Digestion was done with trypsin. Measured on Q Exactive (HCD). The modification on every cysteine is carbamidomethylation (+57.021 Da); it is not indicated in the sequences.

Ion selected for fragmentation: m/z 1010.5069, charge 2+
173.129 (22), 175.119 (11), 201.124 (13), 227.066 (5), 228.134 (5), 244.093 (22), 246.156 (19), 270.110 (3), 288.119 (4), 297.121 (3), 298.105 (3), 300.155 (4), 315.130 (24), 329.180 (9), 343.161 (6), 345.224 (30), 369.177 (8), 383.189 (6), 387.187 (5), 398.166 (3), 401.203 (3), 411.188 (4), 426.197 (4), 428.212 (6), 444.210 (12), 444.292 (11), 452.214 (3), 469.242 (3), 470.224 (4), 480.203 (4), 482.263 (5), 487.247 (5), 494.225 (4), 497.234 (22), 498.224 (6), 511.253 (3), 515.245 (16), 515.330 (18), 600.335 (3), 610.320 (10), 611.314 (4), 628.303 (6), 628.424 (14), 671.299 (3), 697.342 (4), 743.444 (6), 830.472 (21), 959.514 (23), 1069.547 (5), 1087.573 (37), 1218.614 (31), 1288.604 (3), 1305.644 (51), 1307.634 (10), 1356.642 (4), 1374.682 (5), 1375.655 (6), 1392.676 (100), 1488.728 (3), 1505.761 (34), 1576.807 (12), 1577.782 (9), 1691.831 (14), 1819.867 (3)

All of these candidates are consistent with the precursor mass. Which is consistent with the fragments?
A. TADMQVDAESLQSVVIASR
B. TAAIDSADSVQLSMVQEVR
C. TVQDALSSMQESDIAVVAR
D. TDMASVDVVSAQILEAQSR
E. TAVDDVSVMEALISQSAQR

C, peptide TVQDALSSMQESDIAVVAR.

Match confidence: 99%
What each peak is: y13+ 1392.676 | y12+ 1305.644 | y10+ 1087.573 | y14+ 1505.761 | y11+ 1218.614 | y3+ 345.224 | int QDA 315.130 | y9+ 959.514 | int QD 244.093 | b5-H2O+ 497.234 | a2+ 173.129 | y8+ 830.472 | y2+ 246.156 | y5+ 515.330 | b5+ 515.245 | y16+ 1691.831 | b2+ 201.124 | y15+ 1576.807 | b4+ 444.210 | y4+ 444.292 | y1+ 175.119 | b6-H2O+ 610.320 | b3+ 329.180 | b5-NH3+ 498.224 | int QDAL 428.212 | y13-NH3+ 1375.655 | y7+ 743.444 | int VQD 343.161 | int DALS 387.187 | a5+ 487.247 | int VQ 228.134 | int DAL 300.155 | b4-H2O+ 426.197 | y14-NH3+ 1488.728